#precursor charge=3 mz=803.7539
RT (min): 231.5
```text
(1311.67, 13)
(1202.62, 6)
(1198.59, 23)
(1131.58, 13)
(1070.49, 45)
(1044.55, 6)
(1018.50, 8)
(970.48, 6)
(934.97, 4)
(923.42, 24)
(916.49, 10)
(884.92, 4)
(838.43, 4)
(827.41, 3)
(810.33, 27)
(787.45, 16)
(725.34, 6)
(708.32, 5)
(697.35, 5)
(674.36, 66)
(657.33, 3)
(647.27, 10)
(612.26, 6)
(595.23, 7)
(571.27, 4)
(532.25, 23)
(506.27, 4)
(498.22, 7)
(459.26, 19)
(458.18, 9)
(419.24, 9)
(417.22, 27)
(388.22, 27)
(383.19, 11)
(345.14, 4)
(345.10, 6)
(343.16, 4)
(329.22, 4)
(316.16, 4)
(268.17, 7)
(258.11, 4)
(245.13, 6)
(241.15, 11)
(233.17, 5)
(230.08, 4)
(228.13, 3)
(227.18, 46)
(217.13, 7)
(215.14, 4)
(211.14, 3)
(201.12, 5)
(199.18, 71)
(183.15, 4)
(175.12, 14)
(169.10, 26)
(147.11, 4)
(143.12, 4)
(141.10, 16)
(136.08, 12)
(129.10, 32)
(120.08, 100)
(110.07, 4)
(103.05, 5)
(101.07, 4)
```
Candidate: LLFPAVDDNLLKFLYDDNQR [0.99]
Modifications: none; Molecular formula: C111H169N27O33; Theoretical neutral mass: 2408.2376 Da; Bonds covered: 13 of 19; From protein: DNA topoisomerase 2-beta (TOP2B, Q02880); Residues whose order the peaks leave open: P4-V6, D8-L10, N18-Q19
Peak assignments: 175.12 [y1]; 417.22 [y3]; 532.25 [y4]; 647.27 [y5]; 810.33 [y6]; 923.42 [y7]; 1070.49 [y8]; 1198.59 [y9]; 1311.67 [y10]; 827.41 [y13++]; 884.92 [y14++]; 1018.50 [y17++]; 227.18 [b2]; 199.18 [a2]; 141.10 [int. PA-CO]; 169.10 [int. PA]; 217.13 [int. FP-CO]; 228.13 [int. NL]; 230.08 [int. DN]; 245.13 [int. FP]; 268.17 [int. PAV]; 316.16 [int. FPA]; 343.16 [int. DNL]; 345.10 [int. DDN]; 383.19 [int. PAVD]; 458.18 [int. DDNL]; 498.22 [int. PAVDD]; 612.26 [int. PAVDDN]; 101.07 [Imm-Q]; 120.08 [Imm-F]; 136.08 [Imm-Y]

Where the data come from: Taxonomy: Homo sapiens. The sample: material: primary fibroblasts; treatment: untreated control; extract: nuclear protein fraction; method: LC-MS/MS Q Exactive, data-dependent, label-free. Digest: trypsin. Fragmentation type: HCD.